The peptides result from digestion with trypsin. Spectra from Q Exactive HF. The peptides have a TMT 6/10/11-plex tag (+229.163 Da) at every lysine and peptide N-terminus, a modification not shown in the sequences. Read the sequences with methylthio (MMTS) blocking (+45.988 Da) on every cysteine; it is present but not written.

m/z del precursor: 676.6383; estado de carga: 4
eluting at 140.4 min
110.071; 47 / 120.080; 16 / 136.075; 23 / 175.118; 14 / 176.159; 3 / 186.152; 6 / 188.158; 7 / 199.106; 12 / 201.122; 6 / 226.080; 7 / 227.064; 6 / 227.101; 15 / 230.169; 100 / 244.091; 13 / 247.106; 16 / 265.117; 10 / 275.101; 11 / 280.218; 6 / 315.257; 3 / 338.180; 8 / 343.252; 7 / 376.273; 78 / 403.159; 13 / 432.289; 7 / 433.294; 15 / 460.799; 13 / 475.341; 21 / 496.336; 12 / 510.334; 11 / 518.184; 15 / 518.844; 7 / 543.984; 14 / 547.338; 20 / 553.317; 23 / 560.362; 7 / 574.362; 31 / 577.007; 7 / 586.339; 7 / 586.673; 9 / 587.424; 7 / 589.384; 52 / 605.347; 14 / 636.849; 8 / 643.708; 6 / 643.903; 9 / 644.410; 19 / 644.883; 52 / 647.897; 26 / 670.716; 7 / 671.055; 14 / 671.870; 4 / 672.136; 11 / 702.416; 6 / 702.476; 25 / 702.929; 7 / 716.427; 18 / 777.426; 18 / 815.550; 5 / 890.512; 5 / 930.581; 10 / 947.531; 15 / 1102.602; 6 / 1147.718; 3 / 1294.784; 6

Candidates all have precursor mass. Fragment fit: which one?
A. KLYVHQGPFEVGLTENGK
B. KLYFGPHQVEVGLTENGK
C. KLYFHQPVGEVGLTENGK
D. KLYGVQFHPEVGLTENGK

Answer: D
Matched fragment ions of the b and y series: 11 for A, 11 for B, 13 for C and 19 for D.

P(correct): 99%
Annotation: 376.273 is y1, 433.294 is y2, 547.338 is y3, 777.426 is y5, 890.512 is y6, 947.531 is y7, 636.849 is y10^2, 587.424 is b1, 432.289 is b3^2, 460.799 is b4^2, 510.334 is b5^2, 1147.718 is b6, 574.362 is b6^2, 1294.784 is b7, 647.897 is b7^2, 716.427 is b8^2, 553.317 is b10^3, 586.339 is b11^3, 605.347 is b12^3, 672.136 is precursor-H2O^4, 199.106 is int. PE-CO, 226.080 is int. EN-H2O, 227.101 is int. PE, 244.091 is int. EN, 110.071 is imm(H), 120.080 is imm(F), 136.075 is imm(Y), 230.169 is cleaved tag, 586.673 is b11^3+i